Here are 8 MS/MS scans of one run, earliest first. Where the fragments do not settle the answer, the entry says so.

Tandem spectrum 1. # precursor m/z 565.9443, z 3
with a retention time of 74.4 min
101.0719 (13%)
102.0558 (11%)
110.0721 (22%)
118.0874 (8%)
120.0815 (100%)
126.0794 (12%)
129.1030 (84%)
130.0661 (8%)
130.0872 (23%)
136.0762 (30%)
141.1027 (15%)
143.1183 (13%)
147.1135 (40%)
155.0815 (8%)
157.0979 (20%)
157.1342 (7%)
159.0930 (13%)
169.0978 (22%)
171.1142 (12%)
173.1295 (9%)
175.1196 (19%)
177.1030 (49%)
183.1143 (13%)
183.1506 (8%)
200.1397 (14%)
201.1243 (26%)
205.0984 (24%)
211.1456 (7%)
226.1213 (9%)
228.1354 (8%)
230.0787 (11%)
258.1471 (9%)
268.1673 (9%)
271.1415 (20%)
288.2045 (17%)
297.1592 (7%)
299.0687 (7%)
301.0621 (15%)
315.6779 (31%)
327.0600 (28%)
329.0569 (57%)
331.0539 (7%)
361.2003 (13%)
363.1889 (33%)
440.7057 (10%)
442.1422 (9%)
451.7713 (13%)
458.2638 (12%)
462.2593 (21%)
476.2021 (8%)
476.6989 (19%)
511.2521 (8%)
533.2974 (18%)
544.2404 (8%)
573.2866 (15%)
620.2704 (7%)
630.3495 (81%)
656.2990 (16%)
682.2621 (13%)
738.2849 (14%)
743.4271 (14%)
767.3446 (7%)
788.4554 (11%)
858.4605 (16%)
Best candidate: LWRSVTVDSMDEEK via the M+1 peak
Match confidence: 0.45
Alternative assignments: other [0.55]
Neutral mass: 1694.811 Da (M+1 peak)
Peak assignments: 147.11 y1, 738.28 y6, 476.70 y8++, 620.27 y11++, 743.43 b6, 129.10 y1-H2O, 130.09 y1-NH3, 258.15 y2-H2O, 130.07 y2-NH3++, 102.06 imm E, 159.09 imm W

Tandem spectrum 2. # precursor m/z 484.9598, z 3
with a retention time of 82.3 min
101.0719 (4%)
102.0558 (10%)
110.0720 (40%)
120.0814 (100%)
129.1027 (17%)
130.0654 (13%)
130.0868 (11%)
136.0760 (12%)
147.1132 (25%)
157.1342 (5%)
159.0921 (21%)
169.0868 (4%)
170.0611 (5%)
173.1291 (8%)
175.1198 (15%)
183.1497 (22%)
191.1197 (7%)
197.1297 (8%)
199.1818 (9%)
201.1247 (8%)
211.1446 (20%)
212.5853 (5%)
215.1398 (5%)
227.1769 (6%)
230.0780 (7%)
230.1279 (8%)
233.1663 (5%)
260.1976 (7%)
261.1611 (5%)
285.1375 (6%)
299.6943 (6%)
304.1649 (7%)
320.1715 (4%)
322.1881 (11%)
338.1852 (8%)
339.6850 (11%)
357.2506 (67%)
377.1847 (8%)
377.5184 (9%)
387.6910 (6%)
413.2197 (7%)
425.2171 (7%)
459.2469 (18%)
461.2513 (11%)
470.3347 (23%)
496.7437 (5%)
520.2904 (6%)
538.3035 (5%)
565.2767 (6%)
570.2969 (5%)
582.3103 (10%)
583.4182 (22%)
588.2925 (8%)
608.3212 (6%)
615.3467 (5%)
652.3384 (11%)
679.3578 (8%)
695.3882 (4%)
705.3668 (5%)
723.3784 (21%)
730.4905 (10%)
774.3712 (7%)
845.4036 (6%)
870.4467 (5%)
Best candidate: SLHSLNAFLLPIK
Match confidence: 0.99
Alternative assignments: none found
Intensity explained: 62%
Protein's organism: Homo sapiens
Neutral mass: 1451.858 Da
Peak assignments: 147.11 y1, 260.20 y2, 357.25 y3, 470.33 y4, 583.42 y5, 730.49 y6, 201.12 b2, 338.19 b3, 425.22 b4, 538.30 b5, 652.34 b6, 723.38 b7, 870.45 b8, 129.10 y1-H2O, 130.09 y1-NH3, 320.17 b3-H2O, 520.29 b5-H2O, 705.37 b7-H2O, 173.13 a2, 695.39 a7, 183.15 int. LP-CO, 199.18 int. LL-CO, 211.14 int. LP, 227.18 int. LL, 233.17 int. FL-CO, 261.16 int. FL, 110.07 imm H, 120.08 imm F

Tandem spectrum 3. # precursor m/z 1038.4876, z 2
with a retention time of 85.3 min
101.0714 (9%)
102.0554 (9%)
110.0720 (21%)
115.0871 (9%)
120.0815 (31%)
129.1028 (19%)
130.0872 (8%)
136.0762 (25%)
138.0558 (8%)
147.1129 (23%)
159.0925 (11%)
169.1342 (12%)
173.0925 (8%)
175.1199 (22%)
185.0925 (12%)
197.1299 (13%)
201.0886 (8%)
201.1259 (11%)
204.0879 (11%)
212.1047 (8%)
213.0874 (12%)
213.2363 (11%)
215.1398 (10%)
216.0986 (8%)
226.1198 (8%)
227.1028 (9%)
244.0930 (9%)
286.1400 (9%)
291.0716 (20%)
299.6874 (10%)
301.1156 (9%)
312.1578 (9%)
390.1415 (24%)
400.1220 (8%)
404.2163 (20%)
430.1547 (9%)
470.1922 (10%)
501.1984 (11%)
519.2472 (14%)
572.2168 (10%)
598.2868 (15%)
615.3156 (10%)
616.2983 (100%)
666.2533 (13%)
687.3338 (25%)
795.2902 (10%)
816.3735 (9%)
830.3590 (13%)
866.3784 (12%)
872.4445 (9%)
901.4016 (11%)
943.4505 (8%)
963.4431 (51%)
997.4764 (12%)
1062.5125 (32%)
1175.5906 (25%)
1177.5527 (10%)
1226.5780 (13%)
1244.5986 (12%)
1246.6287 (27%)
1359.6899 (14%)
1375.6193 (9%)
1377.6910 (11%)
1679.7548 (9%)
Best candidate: AEDNADTLALVFEAPN[Deamidated]QEK
Match confidence: 0.90
Alternative assignments: none found
Intensity explained: 60%
Protein's organism: Homo sapiens
Neutral mass: 2074.961 Da
Peak assignments: 147.11 y1, 404.22 y3, 519.25 y4, 616.30 y5, 687.33 y6, 816.37 y7, 963.44 y8, 1062.51 y9, 1175.59 y10, 1246.63 y11, 1359.69 y12, 201.09 b2, 430.15 b4, 501.20 b5, 830.36 b8, 901.40 b9, 129.10 y1-H2O, 130.09 y1-NH3, 598.29 y5-H2O, 615.32 y11-NH3++, 173.09 a2, 185.09 int. PN[Deamidated]-CO, 197.13 int. TL-H2O, 213.09 int. PN[Deamidated], 215.14 int. TL, 216.10 int. N[Deamidated]Q-CO, 244.09 int. N[Deamidated]Q, 301.12 int. DNA, 470.19 int. PN[Deamidated]QE, 101.07 imm Q, 102.06 imm E, 120.08 imm F

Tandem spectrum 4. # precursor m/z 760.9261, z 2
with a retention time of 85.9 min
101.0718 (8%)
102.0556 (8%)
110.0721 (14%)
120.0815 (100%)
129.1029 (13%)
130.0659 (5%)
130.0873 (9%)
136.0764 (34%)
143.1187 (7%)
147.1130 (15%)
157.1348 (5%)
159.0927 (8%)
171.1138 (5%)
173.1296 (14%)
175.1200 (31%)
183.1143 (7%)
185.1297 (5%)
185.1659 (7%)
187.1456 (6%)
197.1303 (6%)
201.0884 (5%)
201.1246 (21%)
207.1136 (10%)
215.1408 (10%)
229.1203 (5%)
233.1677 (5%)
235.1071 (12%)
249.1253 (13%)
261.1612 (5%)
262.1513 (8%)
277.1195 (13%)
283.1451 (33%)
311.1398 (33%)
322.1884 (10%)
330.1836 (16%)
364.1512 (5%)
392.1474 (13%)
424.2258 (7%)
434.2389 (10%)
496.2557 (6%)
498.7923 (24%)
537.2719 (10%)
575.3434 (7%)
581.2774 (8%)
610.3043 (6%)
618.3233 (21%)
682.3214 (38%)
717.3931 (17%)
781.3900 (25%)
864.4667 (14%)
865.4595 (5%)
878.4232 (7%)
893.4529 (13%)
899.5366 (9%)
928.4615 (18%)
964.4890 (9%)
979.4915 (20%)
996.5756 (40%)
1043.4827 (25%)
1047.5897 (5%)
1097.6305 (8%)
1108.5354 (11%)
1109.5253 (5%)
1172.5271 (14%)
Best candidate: FYLTPPQVN[Deamidated]SILK
Match confidence: 0.90
Alternative assignments: none found
Intensity explained: 39%
Protein's organism: Homo sapiens
Neutral mass: 1519.838 Da
Peak assignments: 147.11 y1, 575.34 y5, 899.54 y8, 996.58 y9, 498.79 y9++, 1097.63 y10, 311.14 b2, 424.23 b3, 129.10 y1-H2O, 130.09 y1-NH3, 283.15 a2, 537.27 int. PPQVN[Deamidated], 101.07 imm Q, 120.08 imm F, 136.08 imm Y

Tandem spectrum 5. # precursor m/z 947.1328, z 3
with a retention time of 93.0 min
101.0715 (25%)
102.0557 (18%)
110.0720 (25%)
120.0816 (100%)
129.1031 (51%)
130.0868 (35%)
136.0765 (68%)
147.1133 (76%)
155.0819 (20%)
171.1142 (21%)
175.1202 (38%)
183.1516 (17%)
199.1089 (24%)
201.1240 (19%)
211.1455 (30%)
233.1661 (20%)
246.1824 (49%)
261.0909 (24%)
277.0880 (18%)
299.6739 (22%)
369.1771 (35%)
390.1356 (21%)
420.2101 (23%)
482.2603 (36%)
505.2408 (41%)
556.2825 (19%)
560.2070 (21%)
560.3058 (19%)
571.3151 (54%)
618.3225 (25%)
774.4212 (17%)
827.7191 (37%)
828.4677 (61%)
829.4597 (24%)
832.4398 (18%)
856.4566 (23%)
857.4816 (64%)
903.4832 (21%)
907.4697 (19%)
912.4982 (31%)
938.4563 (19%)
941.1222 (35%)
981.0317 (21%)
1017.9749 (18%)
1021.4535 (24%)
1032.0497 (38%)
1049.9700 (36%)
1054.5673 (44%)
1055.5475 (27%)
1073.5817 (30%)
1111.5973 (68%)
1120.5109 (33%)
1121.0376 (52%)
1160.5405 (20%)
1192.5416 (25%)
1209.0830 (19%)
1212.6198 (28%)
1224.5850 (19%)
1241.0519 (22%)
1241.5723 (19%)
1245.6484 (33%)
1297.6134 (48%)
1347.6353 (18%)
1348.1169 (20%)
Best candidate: FLENYPTIGQN[Deamidated]GGSFTGPEPLLSENR via the M+1 peak
Match confidence: 0.60
Alternative assignments: FLENYPTIGQNGGSFTGPEPLLSENR via the M+2 peak [0.15]; FLEN[Deamidated]YPTIGQNGGSFTGPEPLLSENR via the M+1 peak [0.10]; other [0.15]
The extra dalton could be deamidation or an isotope peak.
Protein's organism: Homo sapiens
Neutral mass: 2838.377 Da (M+1 peak)
Peak assignments (top candidate): 175.12 y1, 505.24 y4, 618.32 y5, 828.47 y7, 1054.57 y9, 1111.60 y10, 556.28 y10++, 1212.62 y11, 233.17 a2, 941.12 parent-NH3+++, 101.07 imm Q, 102.06 imm E, 120.08 imm F, 136.08 imm Y

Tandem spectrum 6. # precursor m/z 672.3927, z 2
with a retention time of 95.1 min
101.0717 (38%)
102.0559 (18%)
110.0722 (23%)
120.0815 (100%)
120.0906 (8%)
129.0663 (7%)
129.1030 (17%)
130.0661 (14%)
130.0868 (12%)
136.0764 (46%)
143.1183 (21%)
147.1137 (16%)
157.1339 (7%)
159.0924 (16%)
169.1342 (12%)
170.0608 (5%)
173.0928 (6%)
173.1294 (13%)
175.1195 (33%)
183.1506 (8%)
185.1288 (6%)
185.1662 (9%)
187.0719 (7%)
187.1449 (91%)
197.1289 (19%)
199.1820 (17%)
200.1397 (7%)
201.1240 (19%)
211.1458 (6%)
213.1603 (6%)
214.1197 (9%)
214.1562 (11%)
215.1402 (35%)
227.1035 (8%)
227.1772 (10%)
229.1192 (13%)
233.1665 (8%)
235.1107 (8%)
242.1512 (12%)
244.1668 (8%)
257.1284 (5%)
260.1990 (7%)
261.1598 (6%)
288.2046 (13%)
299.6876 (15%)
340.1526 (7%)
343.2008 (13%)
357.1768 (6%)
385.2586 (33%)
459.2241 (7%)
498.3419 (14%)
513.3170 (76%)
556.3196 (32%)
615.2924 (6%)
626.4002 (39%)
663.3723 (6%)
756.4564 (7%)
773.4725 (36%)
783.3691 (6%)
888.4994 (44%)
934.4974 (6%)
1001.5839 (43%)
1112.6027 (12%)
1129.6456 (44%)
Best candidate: TIQLDFQLPIR
Match confidence: 0.90
Alternative assignments: TIQLDFQLPLR [0.10]
Mass alone cannot separate the I and L versions.
Intensity explained: 58%
Neutral mass: 1342.771 Da
Peak assignments (top candidate): 175.12 y1, 288.20 y2, 385.26 y3, 498.34 y4, 626.40 y5, 773.47 y6, 888.50 y7, 1001.58 y8, 1129.65 y9, 215.14 b2, 343.20 b3, 556.32 y9-H2O++, 197.13 b2-H2O, 187.14 a2, 183.15 int. LP-CO, 201.12 int. LD-CO, 211.15 int. LP, 214.16 int. IQ-CO, 229.12 int. LD, 242.15 int. IQ, 357.18 int. QLD, 101.07 imm Q, 120.08 imm F

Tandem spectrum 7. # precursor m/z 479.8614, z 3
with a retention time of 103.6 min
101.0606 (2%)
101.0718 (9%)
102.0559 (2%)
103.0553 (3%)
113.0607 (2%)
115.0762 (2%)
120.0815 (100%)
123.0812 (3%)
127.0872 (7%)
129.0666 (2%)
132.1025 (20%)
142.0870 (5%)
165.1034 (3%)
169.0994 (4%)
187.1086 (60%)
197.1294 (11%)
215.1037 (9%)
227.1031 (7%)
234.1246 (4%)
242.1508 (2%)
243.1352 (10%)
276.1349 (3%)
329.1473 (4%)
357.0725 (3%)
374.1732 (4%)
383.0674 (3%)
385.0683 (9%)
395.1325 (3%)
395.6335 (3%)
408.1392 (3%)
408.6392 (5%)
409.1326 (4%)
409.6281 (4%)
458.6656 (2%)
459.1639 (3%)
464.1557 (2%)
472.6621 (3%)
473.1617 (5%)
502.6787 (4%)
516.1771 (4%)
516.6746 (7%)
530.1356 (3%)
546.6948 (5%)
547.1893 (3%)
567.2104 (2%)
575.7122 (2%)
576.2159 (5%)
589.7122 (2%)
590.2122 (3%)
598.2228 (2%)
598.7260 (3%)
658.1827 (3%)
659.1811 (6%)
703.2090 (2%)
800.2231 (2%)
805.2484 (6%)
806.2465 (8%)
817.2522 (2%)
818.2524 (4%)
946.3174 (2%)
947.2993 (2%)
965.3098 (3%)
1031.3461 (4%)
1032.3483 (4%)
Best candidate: DVNFEFPEFQL with an iron(III) ion in place of three protons (+52.911 Da); the site is not settled
Match confidence: 0.90
Alternative assignments: none found
Protein's organism: Homo sapiens
Neutral mass: 1436.562 Da
Peak assignments: 132.10 y1, 215.10 b2, 329.15 b3, 805.25 b6, 1031.35 b8, 242.15 y2-H2O, 243.14 y2-NH3, 187.11 a2, 227.10 int. PE, 276.13 int. FQ, 374.17 int. FPE, 101.07 imm Q, 102.06 imm E, 120.08 imm F, 1032.35 b8 13C

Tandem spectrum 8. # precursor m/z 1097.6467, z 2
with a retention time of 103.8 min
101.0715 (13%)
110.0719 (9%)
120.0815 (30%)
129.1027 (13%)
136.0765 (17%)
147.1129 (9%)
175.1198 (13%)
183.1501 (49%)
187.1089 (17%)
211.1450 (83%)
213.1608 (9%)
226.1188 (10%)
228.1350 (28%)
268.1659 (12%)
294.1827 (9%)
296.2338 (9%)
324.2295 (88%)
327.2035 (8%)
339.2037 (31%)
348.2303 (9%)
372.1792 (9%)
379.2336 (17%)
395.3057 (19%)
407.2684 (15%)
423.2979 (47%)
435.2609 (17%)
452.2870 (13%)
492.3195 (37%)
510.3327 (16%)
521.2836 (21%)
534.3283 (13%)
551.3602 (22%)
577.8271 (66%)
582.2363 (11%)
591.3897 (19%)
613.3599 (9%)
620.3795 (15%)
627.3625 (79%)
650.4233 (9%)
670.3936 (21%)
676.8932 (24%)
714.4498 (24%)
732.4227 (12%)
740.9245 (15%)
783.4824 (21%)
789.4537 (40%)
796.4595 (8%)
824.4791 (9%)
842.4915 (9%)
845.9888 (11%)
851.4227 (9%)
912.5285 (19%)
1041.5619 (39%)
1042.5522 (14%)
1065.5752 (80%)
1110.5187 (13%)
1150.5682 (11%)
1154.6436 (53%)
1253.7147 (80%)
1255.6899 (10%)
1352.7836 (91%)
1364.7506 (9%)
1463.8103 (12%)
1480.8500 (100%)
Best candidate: KGGISNILEELVVQPLLVSVS
Match confidence: 0.99
Alternative assignments: none found
Intensity explained: 70%
Protein's organism: Homo sapiens
Neutral mass: 2193.279 Da
Peak assignments: 714.45 y7, 842.49 y8, 670.39 b7, 783.48 b8, 912.53 b9, 1041.56 b10, 521.28 b10++, 1154.64 b11, 577.83 b11++, 1253.71 b12, 627.36 b12++, 1352.78 b13, 676.89 b13++, 1480.85 b14, 740.92 b14++, 789.45 b15++, 845.99 b16++, 187.11 y2-H2O, 824.48 y8-H2O, 226.12 b3-NH3, 339.20 b4-NH3, 1463.81 b14-NH3, 732.42 b14-NH3++, 183.15 int. PL-CO, 211.15 int. PL, 213.16 int. LV, 228.14 int. NI, 324.23 int. PLL, 327.20 int. VVQ, 372.18 int. LEE, 423.30 int. PLLV, 452.29 int. QPLL, 510.33 int. PLLVS, 101.07 imm Q

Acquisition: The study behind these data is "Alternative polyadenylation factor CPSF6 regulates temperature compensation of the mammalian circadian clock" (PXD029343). The sample analysed here came from Homo sapiens. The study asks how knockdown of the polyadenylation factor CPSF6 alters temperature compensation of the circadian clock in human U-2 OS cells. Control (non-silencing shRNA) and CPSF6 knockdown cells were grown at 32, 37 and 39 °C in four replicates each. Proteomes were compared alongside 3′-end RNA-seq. Sample conditions: strain: U-2 OS; material: cells. Proteolytic enzyme: trypsin. Note that the data were acquired on Q Exactive HF with HCD fragmentation.